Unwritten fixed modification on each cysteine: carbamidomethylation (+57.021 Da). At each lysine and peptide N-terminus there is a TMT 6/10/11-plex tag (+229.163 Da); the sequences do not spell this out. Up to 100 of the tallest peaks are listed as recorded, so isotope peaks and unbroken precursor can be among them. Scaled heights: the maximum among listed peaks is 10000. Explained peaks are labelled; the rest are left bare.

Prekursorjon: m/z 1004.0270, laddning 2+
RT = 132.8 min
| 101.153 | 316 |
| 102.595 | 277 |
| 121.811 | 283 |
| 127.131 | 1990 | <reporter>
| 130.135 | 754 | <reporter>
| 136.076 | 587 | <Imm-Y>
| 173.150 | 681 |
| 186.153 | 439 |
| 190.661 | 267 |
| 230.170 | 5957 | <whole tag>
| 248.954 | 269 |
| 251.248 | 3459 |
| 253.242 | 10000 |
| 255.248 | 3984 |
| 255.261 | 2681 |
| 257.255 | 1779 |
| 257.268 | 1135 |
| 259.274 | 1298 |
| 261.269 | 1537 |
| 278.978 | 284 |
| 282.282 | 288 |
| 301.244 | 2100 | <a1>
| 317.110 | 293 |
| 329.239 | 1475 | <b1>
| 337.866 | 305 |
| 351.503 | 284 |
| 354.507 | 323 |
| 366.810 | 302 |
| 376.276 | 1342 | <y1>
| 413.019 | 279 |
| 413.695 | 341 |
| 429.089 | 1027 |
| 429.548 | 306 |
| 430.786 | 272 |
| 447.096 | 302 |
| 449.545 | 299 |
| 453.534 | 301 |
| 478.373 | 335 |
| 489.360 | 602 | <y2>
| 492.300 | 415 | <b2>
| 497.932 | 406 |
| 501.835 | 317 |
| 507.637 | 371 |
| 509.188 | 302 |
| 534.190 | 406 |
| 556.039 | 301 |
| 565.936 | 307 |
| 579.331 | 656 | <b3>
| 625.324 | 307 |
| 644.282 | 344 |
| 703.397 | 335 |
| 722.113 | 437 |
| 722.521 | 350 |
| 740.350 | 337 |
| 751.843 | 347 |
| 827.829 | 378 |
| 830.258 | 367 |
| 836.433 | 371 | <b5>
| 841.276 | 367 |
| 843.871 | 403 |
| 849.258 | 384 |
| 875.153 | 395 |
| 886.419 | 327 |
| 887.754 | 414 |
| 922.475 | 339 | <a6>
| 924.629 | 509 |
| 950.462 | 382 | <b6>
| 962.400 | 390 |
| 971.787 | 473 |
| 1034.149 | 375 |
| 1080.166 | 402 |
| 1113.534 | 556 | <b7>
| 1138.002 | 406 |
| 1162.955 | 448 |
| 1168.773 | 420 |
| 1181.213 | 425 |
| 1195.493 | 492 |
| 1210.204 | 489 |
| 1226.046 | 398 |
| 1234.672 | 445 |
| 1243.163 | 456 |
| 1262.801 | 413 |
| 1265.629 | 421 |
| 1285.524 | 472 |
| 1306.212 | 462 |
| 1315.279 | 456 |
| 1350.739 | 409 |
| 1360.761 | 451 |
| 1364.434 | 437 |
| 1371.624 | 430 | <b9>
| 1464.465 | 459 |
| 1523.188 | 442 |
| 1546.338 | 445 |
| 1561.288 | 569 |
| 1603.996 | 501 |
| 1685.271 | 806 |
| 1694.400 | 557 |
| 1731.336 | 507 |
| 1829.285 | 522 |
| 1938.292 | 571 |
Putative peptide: VYSQENYEEFLK
How sure: 90%
Next best: none
Mods: only the fixed ones | Formula: C87[13C]8H141N17[15N]2O28 | Mass error: -0.4 ppm | Share of listed intensity explained: 24% | Bond coverage: 9 of 11 | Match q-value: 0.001 | From protein: Fatty acid-binding protein, liver-type (A0A3Q2GN34) | Specificity: one end was not made by the enzyme

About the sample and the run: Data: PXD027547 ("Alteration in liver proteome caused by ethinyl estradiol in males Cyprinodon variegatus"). The specimen is from Cyprinodon variegatus. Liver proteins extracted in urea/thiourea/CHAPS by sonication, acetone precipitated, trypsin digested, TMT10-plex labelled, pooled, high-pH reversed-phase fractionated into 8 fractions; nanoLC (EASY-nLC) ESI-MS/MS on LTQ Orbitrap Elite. Sample conditions: run type: fraction series; material: liver; sex: male; TMT mix: 5 ethinyl estradiol 100 ng/L pools and 5 solvent control (DMSO) pools; time: 7 days exposure. Protease: trypsin. The instrument in this experiment was LTQ Orbitrap Elite.